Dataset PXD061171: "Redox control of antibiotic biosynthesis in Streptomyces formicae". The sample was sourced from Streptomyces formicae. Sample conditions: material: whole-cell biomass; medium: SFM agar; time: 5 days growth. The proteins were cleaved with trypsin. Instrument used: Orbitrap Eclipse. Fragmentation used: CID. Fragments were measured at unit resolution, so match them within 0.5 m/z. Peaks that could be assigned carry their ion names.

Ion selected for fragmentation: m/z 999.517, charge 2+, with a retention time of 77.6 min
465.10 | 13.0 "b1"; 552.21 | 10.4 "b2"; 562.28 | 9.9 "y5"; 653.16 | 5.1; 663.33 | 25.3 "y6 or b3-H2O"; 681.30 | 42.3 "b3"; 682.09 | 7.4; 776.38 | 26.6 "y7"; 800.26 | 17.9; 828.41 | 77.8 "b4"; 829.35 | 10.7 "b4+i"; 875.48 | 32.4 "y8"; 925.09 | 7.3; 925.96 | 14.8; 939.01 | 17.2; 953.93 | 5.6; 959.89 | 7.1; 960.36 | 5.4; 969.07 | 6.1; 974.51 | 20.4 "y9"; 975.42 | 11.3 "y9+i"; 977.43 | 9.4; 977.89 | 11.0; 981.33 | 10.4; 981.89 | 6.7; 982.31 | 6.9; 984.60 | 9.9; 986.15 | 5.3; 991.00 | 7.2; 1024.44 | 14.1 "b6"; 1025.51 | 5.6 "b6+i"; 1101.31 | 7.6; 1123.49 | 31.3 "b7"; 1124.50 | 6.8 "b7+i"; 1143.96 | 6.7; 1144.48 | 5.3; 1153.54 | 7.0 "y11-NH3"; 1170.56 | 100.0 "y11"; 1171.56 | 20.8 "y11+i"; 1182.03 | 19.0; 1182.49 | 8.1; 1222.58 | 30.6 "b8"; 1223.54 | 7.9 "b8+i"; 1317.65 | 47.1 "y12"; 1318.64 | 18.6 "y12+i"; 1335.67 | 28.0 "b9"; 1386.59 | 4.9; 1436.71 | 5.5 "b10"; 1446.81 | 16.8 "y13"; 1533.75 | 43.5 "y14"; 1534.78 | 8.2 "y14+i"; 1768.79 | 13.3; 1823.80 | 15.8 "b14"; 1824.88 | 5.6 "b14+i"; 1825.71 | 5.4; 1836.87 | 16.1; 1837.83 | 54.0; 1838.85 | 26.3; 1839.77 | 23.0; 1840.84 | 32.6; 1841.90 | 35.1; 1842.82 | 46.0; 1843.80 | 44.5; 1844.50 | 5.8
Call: (tmtpro)-C(cam)SEFPVVVITSNGER
Assignment confidence: 0.99
Modifications: a TMTpro tag on the N-terminus and carbamidomethylation on C1; Elemental formula: C80[13C]7H141N21[15N]2O28S; Monoisotopic mass: 1997.0213 Da; Intensity explained: 57%; Bond coverage: 10 of 14; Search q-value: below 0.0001; Precursor neutral mass: 1997.019 Da; Residues the ladder does not order: P5-V6, S11-E14